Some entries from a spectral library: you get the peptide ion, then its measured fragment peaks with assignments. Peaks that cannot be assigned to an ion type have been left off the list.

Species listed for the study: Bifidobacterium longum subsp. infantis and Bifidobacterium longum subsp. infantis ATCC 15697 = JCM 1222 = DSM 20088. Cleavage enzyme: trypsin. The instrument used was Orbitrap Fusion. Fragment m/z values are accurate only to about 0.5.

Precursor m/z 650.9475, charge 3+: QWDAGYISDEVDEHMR
	306.26 <0.054> y2
	413.08 <0.275> b3-NH3
	443.22 <0.086> y3
	484.22 <0.181> b4-NH3 or y12 3+
	541.22 <0.285> b5-NH3
	559.23 <0.467> y9 2+
	615.76 <0.688> y10 2+
	644.95 <0.518> precursor-H2O 3+
	687.32 <0.266> y5
	688.35 <0.061> y5 iso1
	697.34 <0.223> y11 2+
	703.27 <0.221> b6-H2O
	704.26 <0.295> b6-NH3
	705.24 <0.141> b6-NH3 iso1
	725.82 <1.000> y12 2+
	761.37 <0.328> y13 2+
	786.40 <0.118> y6
	787.45 <0.072> y6 iso1
	816.38 <0.121> b7-H2O
	818.88 <0.442> y14 2+
	915.43 <0.053> y7
	1030.35 <0.065> y8
	1117.44 <0.060> y9
Match probability: 99%

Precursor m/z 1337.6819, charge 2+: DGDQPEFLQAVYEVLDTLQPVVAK
	513.35 <0.202> y5
	641.41 <0.150> y6
	970.53 <0.695> y9
	1083.59 <0.359> y10
	1101.53 <0.138> b10
	1182.70 <0.397> y11
	1194.22 <0.208> y21 2+
	1200.64 <0.483> b11
	1201.58 <0.231> b11 iso1
	1311.69 <0.375> y12
	1312.87 <0.152> y12 iso1
	1474.83 <1.000> y13
	1475.93 <0.460> y13 iso1
	1492.69 <0.352> b13
	1573.83 <0.249> y14 or b14-H2O
	1591.78 <0.435> b14
	1644.95 <0.156> y15
	1704.87 <0.435> b15
	1920.97 <0.156> b17
Match probability: 99%